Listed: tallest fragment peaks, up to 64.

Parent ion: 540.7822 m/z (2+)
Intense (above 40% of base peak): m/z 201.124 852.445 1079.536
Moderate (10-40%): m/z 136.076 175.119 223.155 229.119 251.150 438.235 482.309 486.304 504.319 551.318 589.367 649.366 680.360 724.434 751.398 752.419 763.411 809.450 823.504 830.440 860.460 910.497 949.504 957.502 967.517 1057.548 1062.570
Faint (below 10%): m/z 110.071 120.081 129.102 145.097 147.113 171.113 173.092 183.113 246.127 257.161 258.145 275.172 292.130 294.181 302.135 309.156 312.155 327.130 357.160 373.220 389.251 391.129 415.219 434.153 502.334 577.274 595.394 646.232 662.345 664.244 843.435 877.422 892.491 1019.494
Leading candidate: DLTAELYQK
Certainty: 99%
Mods: none | Formula: C48H77N11O17 | Precursor error: -0.0 ppm | Share of listed intensity explained: 30% | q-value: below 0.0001 | Measured neutral mass: 1079.550 Da
Fragment assignments: 129.10 y1-H2O; 136.08 immonium Y; 147.11 y1; 201.12 a2; 229.12 b2; 257.16 y2-H2O; 258.15 y2-NH3; 275.17 y2; 302.14 int(TAE); 312.16 b3-H2O; 415.22 int(LTAE); 438.24 y3; 551.32 y4; 662.35 y5-H2O; 680.36 y5; 751.40 y6; 852.45 y7
Probable second peptide in the scan: LGTGYSILTR/2 at m/z 540.81, with 171.11 b2; 175.12 y1; 389.25 y3; 502.33 y4; 589.37 y5; 809.45 y7; 910.50 y8; 967.52 y9

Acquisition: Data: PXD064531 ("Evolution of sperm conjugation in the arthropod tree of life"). Conditions of this sample: organism: Cuerna striata; material: spermatostyles (pooled from several males); extract: SDS-PAGE gel slice, in-gel tryptic digest; fraction: gel slice 2. The digesting enzyme was trypsin. Spectrometer: Orbitrap Fusion Lumos.